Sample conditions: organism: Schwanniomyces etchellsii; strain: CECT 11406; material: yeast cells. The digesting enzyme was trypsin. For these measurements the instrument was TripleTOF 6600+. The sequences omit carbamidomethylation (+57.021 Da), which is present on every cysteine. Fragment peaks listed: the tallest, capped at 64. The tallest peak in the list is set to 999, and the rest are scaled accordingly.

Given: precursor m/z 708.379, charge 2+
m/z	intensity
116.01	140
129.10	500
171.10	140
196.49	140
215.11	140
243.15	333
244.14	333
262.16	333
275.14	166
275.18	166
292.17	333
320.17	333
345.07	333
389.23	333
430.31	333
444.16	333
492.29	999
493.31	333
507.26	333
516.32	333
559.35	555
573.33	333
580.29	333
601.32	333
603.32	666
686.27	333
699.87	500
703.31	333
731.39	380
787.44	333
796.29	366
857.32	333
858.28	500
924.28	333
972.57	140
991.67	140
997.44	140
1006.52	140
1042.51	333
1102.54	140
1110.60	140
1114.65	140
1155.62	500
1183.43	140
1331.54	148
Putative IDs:
#1 DVGGDKLDNKLNK [very likely]
Formula: C59H102N18O22
Ion assignments: 731.39 y6+; 972.57 y8+; 601.32 y11++; 215.11 b2+; 444.16 b5+; 1042.51 b10+; 1155.62 b11+; 129.10 y1-H2O+; 243.15 y2-H2O+; 699.87 parent-NH3++